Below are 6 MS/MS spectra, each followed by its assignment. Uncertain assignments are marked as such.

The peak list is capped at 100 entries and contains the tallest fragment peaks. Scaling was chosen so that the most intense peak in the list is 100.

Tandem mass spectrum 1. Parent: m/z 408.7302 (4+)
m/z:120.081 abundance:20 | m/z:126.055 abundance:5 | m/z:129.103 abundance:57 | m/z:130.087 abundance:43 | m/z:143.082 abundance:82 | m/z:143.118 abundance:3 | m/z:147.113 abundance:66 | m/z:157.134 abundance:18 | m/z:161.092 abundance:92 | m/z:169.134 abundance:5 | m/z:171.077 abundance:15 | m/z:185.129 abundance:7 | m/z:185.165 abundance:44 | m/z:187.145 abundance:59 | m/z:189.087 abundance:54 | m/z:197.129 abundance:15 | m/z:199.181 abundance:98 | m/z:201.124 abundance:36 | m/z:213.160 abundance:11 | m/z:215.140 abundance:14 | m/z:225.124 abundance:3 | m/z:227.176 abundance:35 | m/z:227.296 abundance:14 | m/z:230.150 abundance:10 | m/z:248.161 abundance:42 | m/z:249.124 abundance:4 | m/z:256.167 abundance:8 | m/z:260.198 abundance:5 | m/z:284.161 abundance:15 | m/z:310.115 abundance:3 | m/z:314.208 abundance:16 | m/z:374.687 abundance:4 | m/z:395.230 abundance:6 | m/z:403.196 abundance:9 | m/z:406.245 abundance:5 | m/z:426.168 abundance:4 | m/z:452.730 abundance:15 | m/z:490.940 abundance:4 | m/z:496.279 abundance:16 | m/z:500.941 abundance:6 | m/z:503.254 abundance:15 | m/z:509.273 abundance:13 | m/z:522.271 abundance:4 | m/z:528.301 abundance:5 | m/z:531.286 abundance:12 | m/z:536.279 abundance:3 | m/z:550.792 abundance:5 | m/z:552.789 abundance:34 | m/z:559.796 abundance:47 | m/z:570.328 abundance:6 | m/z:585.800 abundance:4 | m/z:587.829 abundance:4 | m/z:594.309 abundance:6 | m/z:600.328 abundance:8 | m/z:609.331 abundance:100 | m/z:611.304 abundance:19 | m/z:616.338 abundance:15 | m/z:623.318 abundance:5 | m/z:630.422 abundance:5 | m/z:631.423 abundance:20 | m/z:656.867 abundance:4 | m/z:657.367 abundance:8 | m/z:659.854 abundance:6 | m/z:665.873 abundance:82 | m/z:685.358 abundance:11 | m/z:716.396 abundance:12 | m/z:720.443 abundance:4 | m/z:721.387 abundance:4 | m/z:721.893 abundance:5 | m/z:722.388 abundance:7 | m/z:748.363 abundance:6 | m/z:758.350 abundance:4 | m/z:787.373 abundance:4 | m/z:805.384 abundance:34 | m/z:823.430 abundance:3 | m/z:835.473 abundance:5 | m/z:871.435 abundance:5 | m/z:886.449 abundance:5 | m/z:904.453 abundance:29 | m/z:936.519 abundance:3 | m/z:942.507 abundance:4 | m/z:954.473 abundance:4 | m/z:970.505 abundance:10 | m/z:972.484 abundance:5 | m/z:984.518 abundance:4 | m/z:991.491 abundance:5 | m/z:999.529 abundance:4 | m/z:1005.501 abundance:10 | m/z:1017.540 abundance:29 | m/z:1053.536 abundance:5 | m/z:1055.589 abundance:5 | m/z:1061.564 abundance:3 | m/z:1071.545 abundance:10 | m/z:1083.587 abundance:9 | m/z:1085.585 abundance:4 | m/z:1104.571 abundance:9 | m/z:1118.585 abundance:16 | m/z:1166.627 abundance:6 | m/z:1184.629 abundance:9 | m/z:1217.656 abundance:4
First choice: none found
Observed mass: 1630.892 Da

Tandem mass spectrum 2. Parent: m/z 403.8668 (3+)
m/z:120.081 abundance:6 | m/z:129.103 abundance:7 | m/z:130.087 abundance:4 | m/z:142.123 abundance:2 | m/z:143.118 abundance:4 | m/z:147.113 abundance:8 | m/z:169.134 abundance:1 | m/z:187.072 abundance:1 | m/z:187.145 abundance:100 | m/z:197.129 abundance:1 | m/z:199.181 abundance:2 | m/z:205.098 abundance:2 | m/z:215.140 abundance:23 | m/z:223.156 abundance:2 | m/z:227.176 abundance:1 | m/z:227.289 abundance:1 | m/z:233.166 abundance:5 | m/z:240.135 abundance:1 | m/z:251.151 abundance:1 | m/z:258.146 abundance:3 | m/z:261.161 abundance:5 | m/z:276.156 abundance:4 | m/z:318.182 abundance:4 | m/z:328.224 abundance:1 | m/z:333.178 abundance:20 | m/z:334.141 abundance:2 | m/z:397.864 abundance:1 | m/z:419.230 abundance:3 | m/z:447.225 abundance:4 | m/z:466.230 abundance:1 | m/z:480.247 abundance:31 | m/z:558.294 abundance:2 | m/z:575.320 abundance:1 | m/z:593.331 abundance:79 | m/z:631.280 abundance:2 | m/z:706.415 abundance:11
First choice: HIEVQIFGDK, carrying an aluminium ion in place of three protons (+23.958 Da) at an undetermined site (confidence 0.40)
Observed mass: 1208.579 Da
Fragment annotation: 120.081 = F immonium; 129.103 = y1-H2O; 130.087 = y1-NH3; 147.113 = y1; 223.156 = a2; 251.151 = b2; 397.864 = prec-H2O(3+); 466.230 = y4; 631.280 = b5

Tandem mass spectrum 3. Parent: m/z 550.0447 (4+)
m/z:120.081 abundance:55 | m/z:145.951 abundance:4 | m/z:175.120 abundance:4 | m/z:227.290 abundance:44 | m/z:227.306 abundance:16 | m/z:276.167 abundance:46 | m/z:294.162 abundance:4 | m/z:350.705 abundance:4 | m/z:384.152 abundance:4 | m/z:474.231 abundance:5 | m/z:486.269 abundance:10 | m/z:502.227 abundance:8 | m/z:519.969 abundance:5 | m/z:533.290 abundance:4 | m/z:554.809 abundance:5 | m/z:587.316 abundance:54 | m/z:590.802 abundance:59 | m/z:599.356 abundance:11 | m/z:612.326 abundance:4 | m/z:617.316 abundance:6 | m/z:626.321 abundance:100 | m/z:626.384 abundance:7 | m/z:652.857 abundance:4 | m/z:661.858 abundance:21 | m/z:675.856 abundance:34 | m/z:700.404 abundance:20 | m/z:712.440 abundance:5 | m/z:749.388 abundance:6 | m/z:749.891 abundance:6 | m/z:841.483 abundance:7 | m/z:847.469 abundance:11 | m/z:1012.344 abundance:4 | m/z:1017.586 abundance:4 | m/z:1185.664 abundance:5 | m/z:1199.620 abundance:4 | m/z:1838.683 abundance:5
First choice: RLSELIESHDAVFLLT[Dehydrated]DTR (confidence 0.55); or RLSELIESHDAVFLLTD[Dehydrated]TR (confidence 0.30)
Same sequence; the site is what is uncertain.
Observed mass: 2196.150 Da
Fragment annotation (first sequence): 120.081 = F immonium; 175.120 = y1; 276.167 = y2; 294.162 = y5(2+); 350.705 = y6(2+); 474.231 = y4; 486.269 = b4; 533.290 = b9(2+); 587.316 = y5; 590.802 = b10(2+); 599.356 = b5; 617.316 = b11-H2O(2+); 626.321 = b11(2+); 675.856 = b12(2+); 700.404 = y6; 712.440 = b6; 749.388 = b13(2+); 749.891 = b13(2+) 13C; 841.483 = b7; 847.469 = y7; 1017.586 = y9

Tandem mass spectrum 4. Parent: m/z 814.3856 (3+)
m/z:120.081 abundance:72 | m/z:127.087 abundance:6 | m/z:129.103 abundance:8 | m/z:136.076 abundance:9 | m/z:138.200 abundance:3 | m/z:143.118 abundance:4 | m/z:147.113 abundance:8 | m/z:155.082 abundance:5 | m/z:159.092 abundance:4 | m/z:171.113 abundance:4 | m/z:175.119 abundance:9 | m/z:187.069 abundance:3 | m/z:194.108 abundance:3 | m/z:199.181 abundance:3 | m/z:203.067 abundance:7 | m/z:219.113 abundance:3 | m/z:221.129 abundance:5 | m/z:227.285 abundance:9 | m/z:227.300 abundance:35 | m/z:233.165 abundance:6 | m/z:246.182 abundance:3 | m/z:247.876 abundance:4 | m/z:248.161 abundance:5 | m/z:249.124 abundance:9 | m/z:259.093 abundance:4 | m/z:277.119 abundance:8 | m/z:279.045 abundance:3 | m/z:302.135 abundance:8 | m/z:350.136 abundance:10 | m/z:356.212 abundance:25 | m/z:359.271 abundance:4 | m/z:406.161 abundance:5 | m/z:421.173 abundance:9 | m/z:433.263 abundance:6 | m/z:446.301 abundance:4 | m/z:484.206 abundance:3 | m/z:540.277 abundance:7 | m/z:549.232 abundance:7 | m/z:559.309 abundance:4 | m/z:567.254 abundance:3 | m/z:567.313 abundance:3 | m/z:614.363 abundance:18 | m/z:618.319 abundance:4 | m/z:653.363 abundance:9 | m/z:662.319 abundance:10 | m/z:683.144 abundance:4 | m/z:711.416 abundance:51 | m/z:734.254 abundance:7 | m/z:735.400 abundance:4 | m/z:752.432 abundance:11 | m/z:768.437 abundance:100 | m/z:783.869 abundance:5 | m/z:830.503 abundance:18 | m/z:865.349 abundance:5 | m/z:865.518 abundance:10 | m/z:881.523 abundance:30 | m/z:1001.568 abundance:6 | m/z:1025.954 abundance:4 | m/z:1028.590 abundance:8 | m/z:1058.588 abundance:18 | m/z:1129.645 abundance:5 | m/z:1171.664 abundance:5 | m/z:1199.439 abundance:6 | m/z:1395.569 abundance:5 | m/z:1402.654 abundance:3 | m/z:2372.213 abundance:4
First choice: SDFAQLC[Methylthio]EDSGLTFIGPPASAIR (confidence 0.99)
Modified residues: methylthio (MMTS) blocking on C7; Observed mass: 2440.135 Da; Residues the ladder does not order: S1-D2, C7-G11, P18-I22
Fragment annotation: 120.081 = F immonium; 127.087 = internal-GP-CO; 143.118 = internal-GL-CO; 155.082 = internal-GP; 171.113 = internal-GL; 175.119 = y1; 203.067 = b2; 219.113 = internal-FA; 221.129 = internal-TF-CO; 249.124 = internal-TF; 350.136 = b3; 356.212 = y7(2+); 421.173 = b4; 549.232 = b5; 614.363 = y6; 662.319 = b6; 711.416 = y7; 768.437 = y8; 881.523 = y9; 1028.590 = y10; 1129.645 = y11; 1199.439 = b11; 1395.569 = b13-H2O

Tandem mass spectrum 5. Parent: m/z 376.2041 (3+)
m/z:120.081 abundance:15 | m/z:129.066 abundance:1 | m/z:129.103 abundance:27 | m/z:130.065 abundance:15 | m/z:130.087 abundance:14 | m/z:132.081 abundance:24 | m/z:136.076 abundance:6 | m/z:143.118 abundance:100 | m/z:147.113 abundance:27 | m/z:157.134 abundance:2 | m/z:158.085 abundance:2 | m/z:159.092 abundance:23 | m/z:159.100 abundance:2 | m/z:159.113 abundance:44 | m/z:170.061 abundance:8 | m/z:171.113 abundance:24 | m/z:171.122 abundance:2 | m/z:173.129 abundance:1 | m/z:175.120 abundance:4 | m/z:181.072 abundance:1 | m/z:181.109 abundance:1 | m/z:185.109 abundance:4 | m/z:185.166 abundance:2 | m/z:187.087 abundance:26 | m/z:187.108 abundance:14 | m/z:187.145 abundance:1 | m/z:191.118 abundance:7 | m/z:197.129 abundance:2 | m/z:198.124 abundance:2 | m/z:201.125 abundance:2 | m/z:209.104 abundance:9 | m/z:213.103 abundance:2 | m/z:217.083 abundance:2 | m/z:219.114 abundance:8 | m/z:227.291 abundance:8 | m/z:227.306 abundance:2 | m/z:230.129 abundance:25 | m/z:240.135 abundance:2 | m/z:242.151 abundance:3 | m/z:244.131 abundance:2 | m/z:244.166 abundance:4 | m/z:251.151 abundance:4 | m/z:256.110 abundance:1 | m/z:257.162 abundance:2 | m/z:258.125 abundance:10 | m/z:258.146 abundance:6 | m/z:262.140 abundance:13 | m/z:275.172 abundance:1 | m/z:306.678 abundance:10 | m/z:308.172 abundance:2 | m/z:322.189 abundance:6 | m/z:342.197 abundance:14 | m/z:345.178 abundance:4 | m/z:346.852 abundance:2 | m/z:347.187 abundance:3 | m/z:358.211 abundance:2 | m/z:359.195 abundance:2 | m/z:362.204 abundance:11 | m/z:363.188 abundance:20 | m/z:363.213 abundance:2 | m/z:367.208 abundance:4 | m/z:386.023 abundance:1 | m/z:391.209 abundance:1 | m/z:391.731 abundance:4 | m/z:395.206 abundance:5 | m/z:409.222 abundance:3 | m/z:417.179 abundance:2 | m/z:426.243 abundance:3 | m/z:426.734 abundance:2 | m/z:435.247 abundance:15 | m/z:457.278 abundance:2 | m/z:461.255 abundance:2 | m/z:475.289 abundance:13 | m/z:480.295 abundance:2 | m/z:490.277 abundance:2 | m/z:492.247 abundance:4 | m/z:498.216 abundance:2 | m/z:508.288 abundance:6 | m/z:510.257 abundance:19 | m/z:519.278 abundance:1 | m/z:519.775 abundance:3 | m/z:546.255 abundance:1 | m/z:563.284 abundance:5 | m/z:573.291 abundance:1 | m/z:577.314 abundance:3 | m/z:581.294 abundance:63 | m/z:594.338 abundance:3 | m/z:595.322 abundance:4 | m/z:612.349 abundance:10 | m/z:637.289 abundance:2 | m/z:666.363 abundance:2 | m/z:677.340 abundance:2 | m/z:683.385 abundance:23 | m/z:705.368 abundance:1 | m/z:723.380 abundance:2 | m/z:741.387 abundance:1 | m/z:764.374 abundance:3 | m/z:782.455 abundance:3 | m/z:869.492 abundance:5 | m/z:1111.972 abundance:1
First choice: AWSVAHLSQK (confidence 0.75)
Observed mass: 1125.590 Da
Fragment annotation: 129.103 = y1-H2O; 130.087 = y1-NH3; 147.113 = y1; 159.092 = W immonium; 230.129 = a2; 257.162 = y2-H2O; 258.125 = b2; 258.146 = y2-NH3; 275.172 = y2; 306.678 = y5(2+); 308.172 = internal-VAH; 322.189 = internal-AHL; 342.197 = y6(2+); 345.178 = y3-NH3; 362.204 = y3; 391.731 = y7(2+); 395.206 = internal-SVAH; 409.222 = internal-AHLS; 426.243 = y8-H2O(2+); 426.734 = y8-NH3(2+); 435.247 = y8(2+); 457.278 = y4-H2O; 475.289 = y4; 519.278 = y9-H2O(2+); 519.775 = y9-NH3(2+); 594.338 = y5-H2O; 595.322 = y5-NH3; 612.349 = y5; 666.363 = y6-NH3; 683.385 = y6; 782.455 = y7; 869.492 = y8

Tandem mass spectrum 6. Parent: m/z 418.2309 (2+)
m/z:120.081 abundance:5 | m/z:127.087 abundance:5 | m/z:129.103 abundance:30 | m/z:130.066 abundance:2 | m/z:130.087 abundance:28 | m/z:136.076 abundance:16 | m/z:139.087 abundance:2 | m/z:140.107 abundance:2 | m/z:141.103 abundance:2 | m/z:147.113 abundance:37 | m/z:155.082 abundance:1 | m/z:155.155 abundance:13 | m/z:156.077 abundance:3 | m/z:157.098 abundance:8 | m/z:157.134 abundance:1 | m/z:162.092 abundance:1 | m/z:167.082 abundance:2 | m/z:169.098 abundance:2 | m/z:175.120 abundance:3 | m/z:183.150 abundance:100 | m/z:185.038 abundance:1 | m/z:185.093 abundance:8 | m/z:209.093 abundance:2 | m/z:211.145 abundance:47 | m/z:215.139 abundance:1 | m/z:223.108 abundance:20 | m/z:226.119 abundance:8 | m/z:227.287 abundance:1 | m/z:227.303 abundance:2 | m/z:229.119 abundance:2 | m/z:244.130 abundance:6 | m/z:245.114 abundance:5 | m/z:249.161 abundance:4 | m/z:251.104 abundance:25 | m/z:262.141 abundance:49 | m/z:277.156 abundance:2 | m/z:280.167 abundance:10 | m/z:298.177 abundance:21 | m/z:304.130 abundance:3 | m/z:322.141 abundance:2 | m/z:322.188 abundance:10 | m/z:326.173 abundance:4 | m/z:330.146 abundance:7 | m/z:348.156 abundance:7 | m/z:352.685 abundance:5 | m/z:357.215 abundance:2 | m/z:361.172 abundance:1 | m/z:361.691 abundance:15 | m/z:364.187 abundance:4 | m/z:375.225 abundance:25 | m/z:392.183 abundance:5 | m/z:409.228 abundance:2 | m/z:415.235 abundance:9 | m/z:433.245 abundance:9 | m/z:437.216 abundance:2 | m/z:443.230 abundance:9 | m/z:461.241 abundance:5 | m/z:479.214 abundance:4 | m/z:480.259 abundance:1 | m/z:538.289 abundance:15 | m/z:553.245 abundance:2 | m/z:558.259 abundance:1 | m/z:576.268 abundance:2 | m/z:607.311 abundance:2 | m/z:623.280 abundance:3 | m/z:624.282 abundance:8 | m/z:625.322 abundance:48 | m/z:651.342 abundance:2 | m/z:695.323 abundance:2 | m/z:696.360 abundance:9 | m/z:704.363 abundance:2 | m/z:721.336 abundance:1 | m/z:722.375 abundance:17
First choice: [Delta:H(2)C(2)]-LASYLDK (confidence 0.60)
Observed mass: 834.447 Da
Fragment annotation: 129.103 = y1-H2O; 130.087 = y1-NH3; 136.076 = Y immonium; 140.107 = b1; 147.113 = y1; 183.150 = a2; 211.145 = b2; 223.108 = internal-SY-CO; 229.119 = internal-LD; 244.130 = y2-H2O; 245.114 = y2-NH3; 249.161 = internal-YL-CO; 251.104 = internal-SY; 262.141 = y2; 277.156 = internal-YL; 280.167 = b3-H2O; 298.177 = b3; 304.130 = internal-ASY-H2O; 322.141 = internal-ASY; 357.215 = y3-H2O; 364.187 = internal-SYL; 375.225 = y3; 392.183 = internal-YLD; 409.228 = prec-H2O(2+); 433.245 = a4; 443.230 = b4-H2O; 461.241 = b4; 479.214 = internal-SYLD; 538.289 = y4; 607.311 = y5-H2O; 625.322 = y5; 696.360 = y6

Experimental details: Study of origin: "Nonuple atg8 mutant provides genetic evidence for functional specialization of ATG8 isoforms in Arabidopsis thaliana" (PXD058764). This one is from Arabidopsis thaliana. Sample conditions: strain: Col-0; material: seedlings, 7-day-old; extract: streptavidin pull-down of biotinylated proteins, on-bead trypsin digest. Protease: trypsin. Instrument and fragmentation method: Orbitrap Exploris 480, HCD.